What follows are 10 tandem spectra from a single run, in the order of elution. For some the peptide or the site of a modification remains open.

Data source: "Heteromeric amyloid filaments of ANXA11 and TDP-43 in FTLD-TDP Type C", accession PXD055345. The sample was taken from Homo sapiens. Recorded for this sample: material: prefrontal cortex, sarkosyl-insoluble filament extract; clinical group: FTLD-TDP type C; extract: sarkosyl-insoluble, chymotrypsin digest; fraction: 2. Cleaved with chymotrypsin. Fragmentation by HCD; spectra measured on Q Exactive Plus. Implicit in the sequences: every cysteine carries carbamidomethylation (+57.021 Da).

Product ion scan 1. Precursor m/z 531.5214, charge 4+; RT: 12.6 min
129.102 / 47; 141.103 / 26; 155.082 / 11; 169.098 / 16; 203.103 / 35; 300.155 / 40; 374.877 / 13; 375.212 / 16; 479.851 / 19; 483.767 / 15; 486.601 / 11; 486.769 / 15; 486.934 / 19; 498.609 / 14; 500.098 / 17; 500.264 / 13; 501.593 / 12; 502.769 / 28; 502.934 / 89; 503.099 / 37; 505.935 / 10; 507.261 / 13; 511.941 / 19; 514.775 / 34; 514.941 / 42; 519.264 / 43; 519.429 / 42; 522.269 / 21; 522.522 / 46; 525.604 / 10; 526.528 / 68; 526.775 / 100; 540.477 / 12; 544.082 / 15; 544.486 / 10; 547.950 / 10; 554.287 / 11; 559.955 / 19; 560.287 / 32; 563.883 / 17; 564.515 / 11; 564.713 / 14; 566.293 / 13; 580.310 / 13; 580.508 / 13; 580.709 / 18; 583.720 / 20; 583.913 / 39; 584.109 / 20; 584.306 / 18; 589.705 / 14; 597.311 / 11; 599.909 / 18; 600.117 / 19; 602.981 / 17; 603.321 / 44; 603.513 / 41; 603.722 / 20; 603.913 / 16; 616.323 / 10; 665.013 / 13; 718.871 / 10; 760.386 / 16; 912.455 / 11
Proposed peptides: none found
Neutral mass: 2122.056 Da

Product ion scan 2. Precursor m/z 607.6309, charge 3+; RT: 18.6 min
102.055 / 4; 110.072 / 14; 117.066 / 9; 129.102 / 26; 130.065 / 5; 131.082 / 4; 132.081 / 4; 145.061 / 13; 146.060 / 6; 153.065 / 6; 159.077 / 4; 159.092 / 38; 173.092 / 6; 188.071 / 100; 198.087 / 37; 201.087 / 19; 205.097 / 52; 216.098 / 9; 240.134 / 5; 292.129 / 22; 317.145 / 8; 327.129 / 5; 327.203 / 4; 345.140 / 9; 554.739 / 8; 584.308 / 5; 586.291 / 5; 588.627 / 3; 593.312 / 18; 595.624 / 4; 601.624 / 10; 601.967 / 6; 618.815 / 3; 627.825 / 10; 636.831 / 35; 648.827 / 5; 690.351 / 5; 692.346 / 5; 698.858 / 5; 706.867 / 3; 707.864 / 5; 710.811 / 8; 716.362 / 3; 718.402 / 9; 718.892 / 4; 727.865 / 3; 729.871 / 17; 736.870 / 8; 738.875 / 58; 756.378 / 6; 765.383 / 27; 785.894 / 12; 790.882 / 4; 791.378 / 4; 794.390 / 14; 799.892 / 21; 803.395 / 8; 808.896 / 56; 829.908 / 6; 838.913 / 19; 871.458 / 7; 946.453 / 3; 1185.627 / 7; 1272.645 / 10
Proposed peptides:
  GSAEPTKTRKSPSSDSW (fairly confident, 90%)
Molecular formula: C76H121N23O29
Intensity explained: 59%
Source protein: ADP-ribosylation factor GTPase-activating protein 1 (ARFGAP1, Q8N6T3)
Neutral mass: 1819.871 Da
Peaks accounted for:
205.097	y1
292.129	y2
690.351	y12(2+)
738.875	y13(2+)
803.395	y14(2+)
838.913	y15(2+)
588.627	y16(3+)
145.061	b2
216.098	b3
345.140	b4
707.864	b14(2+)
765.383	b15(2+)
808.896	b16(2+)
729.871	y13-H2O(2+)
794.390	y14-H2O(2+)
829.908	y15-H2O(2+)
198.087	b3-H2O
327.129	b4-H2O
698.858	b14-H2O(2+)
756.378	b15-H2O(2+)
799.892	b16-H2O(2+)
117.066	a2
317.145	a4
601.624	prec-H2O(3+)
131.082	internal-SA-CO
159.077	internal-SA
173.092	internal-AE-CO
201.087	internal-AE
327.203	internal-PTK
102.055	Imm-E
159.092	Imm-W

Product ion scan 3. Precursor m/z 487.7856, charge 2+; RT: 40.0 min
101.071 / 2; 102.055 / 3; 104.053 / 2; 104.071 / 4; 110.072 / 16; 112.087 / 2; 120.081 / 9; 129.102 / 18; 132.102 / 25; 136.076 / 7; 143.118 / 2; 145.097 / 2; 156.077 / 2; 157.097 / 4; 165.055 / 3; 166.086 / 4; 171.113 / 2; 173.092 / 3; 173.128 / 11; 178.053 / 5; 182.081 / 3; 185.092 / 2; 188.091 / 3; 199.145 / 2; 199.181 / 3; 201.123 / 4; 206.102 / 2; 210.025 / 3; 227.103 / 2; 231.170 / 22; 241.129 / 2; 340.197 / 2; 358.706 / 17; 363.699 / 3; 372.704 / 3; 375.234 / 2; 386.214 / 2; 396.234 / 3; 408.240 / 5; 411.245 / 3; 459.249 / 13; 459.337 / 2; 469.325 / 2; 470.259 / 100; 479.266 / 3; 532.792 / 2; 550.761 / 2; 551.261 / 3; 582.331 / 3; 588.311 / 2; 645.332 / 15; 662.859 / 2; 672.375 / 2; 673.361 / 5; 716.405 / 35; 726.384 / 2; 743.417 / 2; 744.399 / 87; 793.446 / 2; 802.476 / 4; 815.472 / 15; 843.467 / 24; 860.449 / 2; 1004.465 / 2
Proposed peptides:
  ATGRTTGVVL (fairly confident, 95%)
Molecular formula: C41H75N13O14
Intensity explained: 45%
Neutral mass: 973.557 Da
Peaks accounted for:
132.102	y1
231.170	y2
802.476	y8
173.092	b2
386.214	b4
588.311	b6
645.332	b7
744.399	b8
372.704	b8(2+)
843.467	b9
726.384	b8-H2O
363.699	b8-H2O(2+)
145.097	a2
716.405	a8
815.472	a9
112.087	Imm-R-NH3

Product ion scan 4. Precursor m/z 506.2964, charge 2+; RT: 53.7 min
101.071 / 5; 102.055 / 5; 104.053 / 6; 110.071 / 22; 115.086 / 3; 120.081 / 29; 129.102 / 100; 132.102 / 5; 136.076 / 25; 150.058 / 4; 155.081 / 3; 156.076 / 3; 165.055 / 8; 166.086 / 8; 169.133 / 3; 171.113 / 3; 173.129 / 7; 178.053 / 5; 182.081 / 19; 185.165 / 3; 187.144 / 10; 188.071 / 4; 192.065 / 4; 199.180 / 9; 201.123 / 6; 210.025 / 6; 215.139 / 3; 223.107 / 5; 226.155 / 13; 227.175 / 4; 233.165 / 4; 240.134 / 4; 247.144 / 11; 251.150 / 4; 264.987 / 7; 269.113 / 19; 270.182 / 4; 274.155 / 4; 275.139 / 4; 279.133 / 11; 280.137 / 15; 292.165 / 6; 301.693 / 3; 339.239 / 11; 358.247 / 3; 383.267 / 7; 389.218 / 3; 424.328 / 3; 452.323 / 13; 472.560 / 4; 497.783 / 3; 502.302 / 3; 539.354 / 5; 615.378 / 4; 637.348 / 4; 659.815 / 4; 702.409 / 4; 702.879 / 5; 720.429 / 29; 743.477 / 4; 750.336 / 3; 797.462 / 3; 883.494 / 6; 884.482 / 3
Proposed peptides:
  KYPKLISY (fairly confident, 90%)
Molecular formula: C50H78N10O12
Intensity explained: 28%
Source protein: Epoxide hydrolase 1 (EPHX1, P07099)
Neutral mass: 1010.578 Da
Peaks accounted for:
182.081	y1
269.113	y2
720.429	y6
883.494	y7
292.165	b2
389.218	b3
743.477	b6
274.155	b2-H2O
275.139	b2-NH3
497.783	prec-NH3(2+)
339.239	internal-PKL
452.323	internal-PKLI
502.302	internal-YPKL
539.354	internal-PKLIS
136.076	Imm-Y

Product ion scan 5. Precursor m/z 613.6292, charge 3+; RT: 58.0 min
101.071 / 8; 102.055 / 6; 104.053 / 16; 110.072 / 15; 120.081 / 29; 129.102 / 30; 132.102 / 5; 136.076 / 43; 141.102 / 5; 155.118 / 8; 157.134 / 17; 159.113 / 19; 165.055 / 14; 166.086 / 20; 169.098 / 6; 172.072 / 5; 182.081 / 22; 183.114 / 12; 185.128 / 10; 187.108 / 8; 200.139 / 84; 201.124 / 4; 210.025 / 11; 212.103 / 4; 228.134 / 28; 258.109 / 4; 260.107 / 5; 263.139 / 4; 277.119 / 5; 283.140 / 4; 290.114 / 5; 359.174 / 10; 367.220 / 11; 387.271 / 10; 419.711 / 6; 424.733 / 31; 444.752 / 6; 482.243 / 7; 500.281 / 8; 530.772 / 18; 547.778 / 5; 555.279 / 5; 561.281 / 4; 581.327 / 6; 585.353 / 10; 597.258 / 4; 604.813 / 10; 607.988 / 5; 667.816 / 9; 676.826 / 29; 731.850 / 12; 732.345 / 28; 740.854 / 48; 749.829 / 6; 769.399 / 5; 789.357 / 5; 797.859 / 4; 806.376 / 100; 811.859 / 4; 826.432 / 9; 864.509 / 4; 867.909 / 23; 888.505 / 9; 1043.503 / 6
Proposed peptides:
  NLMQEYPDDRTSRTL (confident, 98%)
Molecular formula: C76H123N23O28S
Intensity explained: 56%
Source protein: Ras GTPase-activating protein nGAP (RASAL2, Q9UJF2)
Neutral mass: 1837.866 Da
Peaks accounted for:
132.102	y1
367.220	y6(2+)
424.733	y7(2+)
482.243	y8(2+)
530.772	y9(2+)
676.826	y11(2+)
740.854	y12(2+)
806.376	y13(2+)
228.134	b2
359.174	b3
1043.503	y9-NH3
667.816	y11-H2O(2+)
731.850	y12-H2O(2+)
732.345	y12-NH3(2+)
797.859	y13-NH3(2+)
200.139	a2
258.109	internal-QE
260.107	internal-MQ
101.071	Imm-Q
102.055	Imm-E
104.053	Imm-M
136.076	Imm-Y

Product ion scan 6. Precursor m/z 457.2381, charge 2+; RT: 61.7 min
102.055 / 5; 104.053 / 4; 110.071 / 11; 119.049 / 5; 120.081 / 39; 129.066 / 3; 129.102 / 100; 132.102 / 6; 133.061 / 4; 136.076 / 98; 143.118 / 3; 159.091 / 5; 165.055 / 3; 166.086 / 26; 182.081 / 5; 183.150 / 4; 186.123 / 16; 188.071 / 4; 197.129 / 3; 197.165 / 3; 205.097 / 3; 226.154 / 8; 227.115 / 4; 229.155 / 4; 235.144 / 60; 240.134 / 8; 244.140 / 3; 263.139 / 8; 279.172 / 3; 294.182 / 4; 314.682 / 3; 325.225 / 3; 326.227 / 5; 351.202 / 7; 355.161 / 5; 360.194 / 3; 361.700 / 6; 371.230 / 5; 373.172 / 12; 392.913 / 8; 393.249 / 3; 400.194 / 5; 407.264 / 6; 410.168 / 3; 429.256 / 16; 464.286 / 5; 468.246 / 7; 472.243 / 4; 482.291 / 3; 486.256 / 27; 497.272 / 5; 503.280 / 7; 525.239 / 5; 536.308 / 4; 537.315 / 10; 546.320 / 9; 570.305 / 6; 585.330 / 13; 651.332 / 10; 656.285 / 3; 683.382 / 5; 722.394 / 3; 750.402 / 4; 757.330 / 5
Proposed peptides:
  YVDEKIF (confident, 98%)
Molecular formula: C44H64N8O13
Intensity explained: 47%
Source protein: Peroxisomal carnitine O-octanoyltransferase (CROT, Q9UKG9)
Neutral mass: 912.462 Da
Peaks accounted for:
166.086	y1
279.172	y2
407.264	y3
536.308	y4
651.332	y5
750.402	y6
263.139	b2
235.144	a2
355.161	internal-DEK-H2O
371.230	internal-EKI
373.172	internal-DEK
472.243	internal-VDEK
486.256	internal-DEKI
102.055	Imm-E
120.081	Imm-F
136.076	Imm-Y

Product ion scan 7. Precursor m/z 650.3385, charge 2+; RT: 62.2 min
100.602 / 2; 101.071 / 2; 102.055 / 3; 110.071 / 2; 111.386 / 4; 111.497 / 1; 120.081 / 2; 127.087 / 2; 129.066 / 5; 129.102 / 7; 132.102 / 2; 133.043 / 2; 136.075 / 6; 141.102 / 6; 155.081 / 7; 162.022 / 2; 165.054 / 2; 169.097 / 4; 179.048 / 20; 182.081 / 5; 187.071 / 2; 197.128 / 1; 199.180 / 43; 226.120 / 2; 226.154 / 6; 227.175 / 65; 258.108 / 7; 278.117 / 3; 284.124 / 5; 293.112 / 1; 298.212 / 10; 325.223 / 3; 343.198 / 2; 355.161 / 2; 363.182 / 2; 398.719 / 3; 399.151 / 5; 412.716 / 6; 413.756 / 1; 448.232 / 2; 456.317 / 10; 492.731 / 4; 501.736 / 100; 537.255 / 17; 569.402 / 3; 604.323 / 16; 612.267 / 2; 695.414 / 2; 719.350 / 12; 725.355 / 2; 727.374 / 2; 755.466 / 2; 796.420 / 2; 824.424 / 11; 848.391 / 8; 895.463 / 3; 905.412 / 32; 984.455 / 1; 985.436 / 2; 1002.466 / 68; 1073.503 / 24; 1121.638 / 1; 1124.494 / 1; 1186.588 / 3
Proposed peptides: no peptide assigned
Neutral mass: 1298.662 Da

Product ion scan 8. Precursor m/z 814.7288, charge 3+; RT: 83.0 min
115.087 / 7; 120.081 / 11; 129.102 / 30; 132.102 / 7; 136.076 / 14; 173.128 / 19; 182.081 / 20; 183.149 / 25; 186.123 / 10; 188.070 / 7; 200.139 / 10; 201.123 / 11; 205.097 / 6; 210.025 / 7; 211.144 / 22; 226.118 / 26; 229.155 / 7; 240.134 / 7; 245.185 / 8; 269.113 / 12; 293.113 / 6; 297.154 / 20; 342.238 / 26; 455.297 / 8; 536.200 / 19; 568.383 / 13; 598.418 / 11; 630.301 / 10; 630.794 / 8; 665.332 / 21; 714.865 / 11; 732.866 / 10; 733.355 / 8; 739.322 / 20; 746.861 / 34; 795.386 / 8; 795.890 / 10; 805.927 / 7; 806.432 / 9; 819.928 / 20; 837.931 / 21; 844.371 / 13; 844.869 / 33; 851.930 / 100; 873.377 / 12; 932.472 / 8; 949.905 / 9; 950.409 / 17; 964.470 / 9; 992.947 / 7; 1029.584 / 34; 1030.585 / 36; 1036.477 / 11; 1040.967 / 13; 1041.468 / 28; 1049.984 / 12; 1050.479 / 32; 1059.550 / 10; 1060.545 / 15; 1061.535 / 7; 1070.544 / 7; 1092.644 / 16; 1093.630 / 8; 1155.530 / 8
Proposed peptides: no peptide assigned
Neutral mass: 2441.165 Da

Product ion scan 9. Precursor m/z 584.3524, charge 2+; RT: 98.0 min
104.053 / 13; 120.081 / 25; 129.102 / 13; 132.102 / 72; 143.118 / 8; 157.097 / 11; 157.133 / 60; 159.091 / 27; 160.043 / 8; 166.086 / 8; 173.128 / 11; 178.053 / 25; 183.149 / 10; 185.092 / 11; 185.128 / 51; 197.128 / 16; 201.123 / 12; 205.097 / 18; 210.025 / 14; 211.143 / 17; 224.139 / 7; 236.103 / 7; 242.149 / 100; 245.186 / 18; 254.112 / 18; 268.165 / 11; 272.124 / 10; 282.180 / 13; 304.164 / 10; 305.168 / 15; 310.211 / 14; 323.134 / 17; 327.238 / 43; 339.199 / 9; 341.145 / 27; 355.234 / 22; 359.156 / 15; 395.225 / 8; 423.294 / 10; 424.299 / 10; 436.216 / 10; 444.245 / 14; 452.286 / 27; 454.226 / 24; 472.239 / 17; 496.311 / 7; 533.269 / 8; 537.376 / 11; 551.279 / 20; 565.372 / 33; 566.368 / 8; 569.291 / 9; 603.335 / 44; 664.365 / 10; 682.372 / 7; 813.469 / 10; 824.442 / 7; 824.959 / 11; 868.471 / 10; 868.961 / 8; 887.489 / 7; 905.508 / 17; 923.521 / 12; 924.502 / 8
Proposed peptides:
  AIGLPLPSSSIL (confident, 99%)
Molecular formula: C54H94N12O16
Intensity explained: 59%
Source protein: Huntingtin-interacting protein 1-related protein (HIP1R, O75146)
Neutral mass: 1166.690 Da
Peaks accounted for:
132.102	y1
245.186	y2
603.335	y6
813.469	y8
185.128	b2
242.149	b3
355.234	b4
452.286	b5
565.372	b6
923.521	b10
224.139	b3-H2O
905.508	b10-H2O
157.133	a2
327.238	a4
537.376	a6
157.097	internal-PS-CO
173.128	internal-SI-CO
183.149	internal-LP-CO
185.092	internal-PS
201.123	internal-SI
211.143	internal-LP
254.112	internal-PSS-H2O
268.165	internal-GLP
272.124	internal-PSS
359.156	internal-PSSS
472.239	internal-PSSSI
569.291	internal-PLPSSS

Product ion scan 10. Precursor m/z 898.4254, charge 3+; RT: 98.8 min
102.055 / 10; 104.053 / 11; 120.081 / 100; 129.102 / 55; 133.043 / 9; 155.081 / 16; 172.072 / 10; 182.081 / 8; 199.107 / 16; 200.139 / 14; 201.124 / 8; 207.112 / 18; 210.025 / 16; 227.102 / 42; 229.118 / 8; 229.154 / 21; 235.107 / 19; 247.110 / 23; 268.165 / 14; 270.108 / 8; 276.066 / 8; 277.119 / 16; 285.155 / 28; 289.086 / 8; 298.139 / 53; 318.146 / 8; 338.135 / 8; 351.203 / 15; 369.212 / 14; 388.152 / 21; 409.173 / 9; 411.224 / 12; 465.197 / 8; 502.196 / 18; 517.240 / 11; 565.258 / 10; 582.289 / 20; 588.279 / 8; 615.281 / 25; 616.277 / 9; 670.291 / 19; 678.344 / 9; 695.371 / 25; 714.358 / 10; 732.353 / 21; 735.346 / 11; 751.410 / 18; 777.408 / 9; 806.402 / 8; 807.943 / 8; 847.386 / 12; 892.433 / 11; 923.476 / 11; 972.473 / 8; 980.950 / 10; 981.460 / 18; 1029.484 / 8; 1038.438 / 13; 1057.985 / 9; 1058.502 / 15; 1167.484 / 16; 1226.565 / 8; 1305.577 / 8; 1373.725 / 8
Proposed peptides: no reliable match
Neutral mass: 2692.254 Da